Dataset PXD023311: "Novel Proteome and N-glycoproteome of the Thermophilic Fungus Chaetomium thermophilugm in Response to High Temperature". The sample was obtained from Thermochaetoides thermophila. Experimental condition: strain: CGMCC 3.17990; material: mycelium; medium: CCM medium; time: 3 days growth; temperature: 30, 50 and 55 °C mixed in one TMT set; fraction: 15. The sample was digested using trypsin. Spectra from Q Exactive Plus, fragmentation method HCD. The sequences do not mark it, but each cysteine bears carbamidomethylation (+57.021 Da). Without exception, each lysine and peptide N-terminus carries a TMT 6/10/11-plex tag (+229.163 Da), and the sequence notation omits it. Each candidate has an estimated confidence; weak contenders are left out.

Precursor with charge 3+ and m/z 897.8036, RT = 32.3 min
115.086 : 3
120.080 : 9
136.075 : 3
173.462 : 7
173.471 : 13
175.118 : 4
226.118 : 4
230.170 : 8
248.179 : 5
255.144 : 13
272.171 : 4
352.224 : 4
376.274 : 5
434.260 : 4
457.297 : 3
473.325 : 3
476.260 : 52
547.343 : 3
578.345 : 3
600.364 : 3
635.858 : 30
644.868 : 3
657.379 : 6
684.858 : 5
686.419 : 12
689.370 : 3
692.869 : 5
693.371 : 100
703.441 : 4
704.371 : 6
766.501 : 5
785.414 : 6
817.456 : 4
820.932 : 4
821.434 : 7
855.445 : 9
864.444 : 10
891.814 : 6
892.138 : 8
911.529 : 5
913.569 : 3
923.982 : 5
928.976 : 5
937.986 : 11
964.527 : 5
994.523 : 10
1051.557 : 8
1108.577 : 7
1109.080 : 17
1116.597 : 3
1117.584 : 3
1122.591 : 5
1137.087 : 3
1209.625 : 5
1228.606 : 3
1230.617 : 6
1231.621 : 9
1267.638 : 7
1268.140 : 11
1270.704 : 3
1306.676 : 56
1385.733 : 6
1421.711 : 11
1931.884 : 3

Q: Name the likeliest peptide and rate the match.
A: GFLRPQINDDPSASFLLDGFPR (high, 99%)

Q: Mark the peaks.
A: 175.118 (y1) | 272.171 (y2) | 476.260 (y4) | 704.371 (y6) | 817.456 (y7) | 964.527 (y8) | 1051.557 (y9) | 1122.591 (y10) | 1209.625 (y11) | 1306.676 (y12) | 1421.711 (y13) | 434.260 (b2) | 547.343 (b3) | 703.441 (b4) | 352.224 (b4^2) | 578.345 (b8^2) | 1270.704 (b9) | 635.858 (b9^2) | 1385.733 (b10) | 693.371 (b10^2) | 785.414 (b12^2) | 820.932 (b13^2) | 864.444 (b14^2) | 937.986 (b15^2) | 994.523 (b16^2) | 1108.577 (b18^2) | 1137.087 (b19^2) | 255.144 (y2-17) | 686.419 (b4-17) | 911.529 (b6-17) | 684.858 (b10-17^2) | 855.445 (b14-18^2) | 928.976 (b15-18^2) | 892.138 (parent-17^3) | 226.118 (internal-PQ) | 120.080 (imm F) | 230.170 (tag ion) | 1109.080 (b18^2 iso1)

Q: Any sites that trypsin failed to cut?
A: Zero.